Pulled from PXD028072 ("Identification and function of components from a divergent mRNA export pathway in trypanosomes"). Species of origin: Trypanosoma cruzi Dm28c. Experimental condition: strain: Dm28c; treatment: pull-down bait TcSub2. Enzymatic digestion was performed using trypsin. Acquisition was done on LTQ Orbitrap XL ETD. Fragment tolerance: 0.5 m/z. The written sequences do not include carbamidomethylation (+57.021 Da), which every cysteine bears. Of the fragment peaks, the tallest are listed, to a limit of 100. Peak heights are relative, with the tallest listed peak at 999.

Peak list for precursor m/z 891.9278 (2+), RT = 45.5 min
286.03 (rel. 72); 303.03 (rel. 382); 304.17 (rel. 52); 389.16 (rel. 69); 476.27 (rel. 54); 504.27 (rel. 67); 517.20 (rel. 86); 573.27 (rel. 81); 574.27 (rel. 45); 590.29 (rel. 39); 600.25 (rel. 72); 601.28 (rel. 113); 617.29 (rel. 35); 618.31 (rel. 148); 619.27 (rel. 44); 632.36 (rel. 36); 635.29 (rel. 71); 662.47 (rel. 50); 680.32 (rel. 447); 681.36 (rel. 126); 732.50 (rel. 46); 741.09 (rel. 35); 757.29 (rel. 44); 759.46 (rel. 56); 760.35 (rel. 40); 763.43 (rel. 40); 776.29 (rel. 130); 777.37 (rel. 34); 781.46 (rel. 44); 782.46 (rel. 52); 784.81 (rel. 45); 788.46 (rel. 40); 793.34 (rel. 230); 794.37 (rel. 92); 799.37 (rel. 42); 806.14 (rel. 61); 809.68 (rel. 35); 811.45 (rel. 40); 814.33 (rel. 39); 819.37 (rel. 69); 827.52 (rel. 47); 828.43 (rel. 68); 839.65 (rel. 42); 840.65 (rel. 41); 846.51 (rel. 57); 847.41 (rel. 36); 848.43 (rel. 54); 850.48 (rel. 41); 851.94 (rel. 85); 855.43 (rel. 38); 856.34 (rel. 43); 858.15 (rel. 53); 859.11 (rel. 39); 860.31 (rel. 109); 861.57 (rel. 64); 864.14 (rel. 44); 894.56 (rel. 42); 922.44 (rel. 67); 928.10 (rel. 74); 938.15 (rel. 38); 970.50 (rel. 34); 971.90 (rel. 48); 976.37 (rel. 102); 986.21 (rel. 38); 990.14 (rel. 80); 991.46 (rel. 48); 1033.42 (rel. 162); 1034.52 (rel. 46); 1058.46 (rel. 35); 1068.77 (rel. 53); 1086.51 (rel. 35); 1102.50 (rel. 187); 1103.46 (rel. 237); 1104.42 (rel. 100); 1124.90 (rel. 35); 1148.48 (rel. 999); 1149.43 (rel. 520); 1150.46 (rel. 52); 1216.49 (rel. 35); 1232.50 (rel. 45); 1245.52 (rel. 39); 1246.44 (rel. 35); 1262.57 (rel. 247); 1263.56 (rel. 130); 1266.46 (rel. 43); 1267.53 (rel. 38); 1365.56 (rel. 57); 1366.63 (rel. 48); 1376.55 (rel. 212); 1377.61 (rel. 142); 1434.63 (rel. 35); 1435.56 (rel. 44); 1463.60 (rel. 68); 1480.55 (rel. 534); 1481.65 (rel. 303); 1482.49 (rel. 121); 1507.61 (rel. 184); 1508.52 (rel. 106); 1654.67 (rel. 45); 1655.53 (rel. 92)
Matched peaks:
| m/z | ion |
|---|---|
| 303.03 | y(2) |
| 517.20 | y(4) |
| 680.32 | y(5) |
| 793.34 | y(6) |
| 922.44 | y(7) |
| 1148.48 | y(9) |
| 1262.57 | y(10) |
| 1376.55 | y(11) |
| 1507.61 | y(12) |
| 1654.67 | y(13) |
| 635.29 | b(5) |
| 1103.46 | b(9) |
| 1266.46 | b(10) |
| 1365.56 | b(11) |
| 1480.55 | b(12) |
| 286.03 | y(2)-17 |
| 776.29 | y(6)-17 |
| 1033.42 | y(8)-18 |
| 1245.52 | y(10)-17 |
| 389.16 | b(3)-18 |
| 504.27 | b(4)-17 |
| 617.29 | b(5)-18 |
| 618.31 | b(5)-17 |
| 1086.51 | b(9)-17 |
| 1463.60 | b(12)-17 |
| 619.27 | b(5)-17 iso1 |
| 681.36 | y(5) iso1 |
| 777.37 | y(6)-17 iso1 |
| 794.37 | y(6) iso1 |
| 1034.52 | y(8)-18 iso1 |
| 1104.42 | b(9) iso1 |
| 1149.43 | y(9) iso1 |
| 1246.44 | y(10)-17 iso1 |
| 1263.56 | y(10) iso1 |
| 1267.53 | b(10) iso1 |
| 1366.63 | b(11) iso1 |
| 1377.61 | y(11) iso1 |
| 1481.65 | b(12) iso1 |
| 1508.52 | y(12) iso1 |
Potential peptides:
* KFMNNPT[+27.9949]EIYVDQR: 0.90
Modifications: formylation on T7 | Elemental formula: C78H119N21O25S | Calculated monoisotopic mass: 1781.8407 Da | Mass error: +0.2 ppm | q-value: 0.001 | Source protein: RNA helicase (TCDM_04204, V5B1V6) | Protein positions: 237-250 | Protein's organism: Trypanosoma cruzi | Precursor neutral mass: 1781.841 Da